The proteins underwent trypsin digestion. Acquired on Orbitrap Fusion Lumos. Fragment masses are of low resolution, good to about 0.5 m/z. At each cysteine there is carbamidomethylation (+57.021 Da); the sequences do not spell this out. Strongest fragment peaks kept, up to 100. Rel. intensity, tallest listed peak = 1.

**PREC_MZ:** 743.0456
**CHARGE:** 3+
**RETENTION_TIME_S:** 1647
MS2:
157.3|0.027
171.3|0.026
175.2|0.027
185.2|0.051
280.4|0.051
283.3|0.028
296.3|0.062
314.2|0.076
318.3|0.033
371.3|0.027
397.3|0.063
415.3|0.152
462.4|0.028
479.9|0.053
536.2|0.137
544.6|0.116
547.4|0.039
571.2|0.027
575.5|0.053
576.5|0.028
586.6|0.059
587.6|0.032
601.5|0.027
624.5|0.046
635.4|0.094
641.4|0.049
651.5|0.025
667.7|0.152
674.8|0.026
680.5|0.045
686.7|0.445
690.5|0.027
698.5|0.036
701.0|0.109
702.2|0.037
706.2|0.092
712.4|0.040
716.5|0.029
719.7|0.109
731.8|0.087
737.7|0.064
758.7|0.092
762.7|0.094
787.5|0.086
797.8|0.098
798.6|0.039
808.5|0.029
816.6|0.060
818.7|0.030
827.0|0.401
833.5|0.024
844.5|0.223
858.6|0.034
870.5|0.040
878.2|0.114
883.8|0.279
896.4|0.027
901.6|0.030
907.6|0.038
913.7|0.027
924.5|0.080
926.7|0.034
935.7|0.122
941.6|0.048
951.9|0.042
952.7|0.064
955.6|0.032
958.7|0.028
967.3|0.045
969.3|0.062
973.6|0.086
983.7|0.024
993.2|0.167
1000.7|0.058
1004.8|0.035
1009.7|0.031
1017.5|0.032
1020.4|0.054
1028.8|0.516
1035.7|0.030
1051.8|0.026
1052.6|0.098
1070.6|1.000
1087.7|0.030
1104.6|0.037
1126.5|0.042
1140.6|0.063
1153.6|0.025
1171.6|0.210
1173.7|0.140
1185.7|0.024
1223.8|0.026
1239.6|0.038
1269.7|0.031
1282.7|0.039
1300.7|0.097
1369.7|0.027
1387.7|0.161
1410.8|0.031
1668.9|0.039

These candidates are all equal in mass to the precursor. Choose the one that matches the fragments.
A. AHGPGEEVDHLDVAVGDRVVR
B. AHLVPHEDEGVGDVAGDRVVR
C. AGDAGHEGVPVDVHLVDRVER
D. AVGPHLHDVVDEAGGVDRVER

D
Matched b and y ions by option: 3 for A, 4 for B, 5 for C and 27 for D.

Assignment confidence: 99%
Fragment assignments:
m/z 171.3: b2
m/z 175.2: y1
m/z 462.4: b5
m/z 544.6: y10^2
m/z 575.5: b6
m/z 635.4: b12^2 or y17^3
m/z 651.5: y12^2
m/z 667.7: y18^3
m/z 686.7: y19^3
m/z 701.0: y13^2
m/z 712.4: b7
m/z 719.7: y20^3
m/z 758.7: y14^2
m/z 827.0: y15^2
m/z 870.5: y8-NH3
m/z 883.8: y16^2
m/z 926.7: b9
m/z 951.9: y17^2
m/z 1000.7: y18^2
m/z 1028.8: y19^2
m/z 1087.7: y10
m/z 1140.6: b11
m/z 1269.7: b12
m/z 1668.9: b17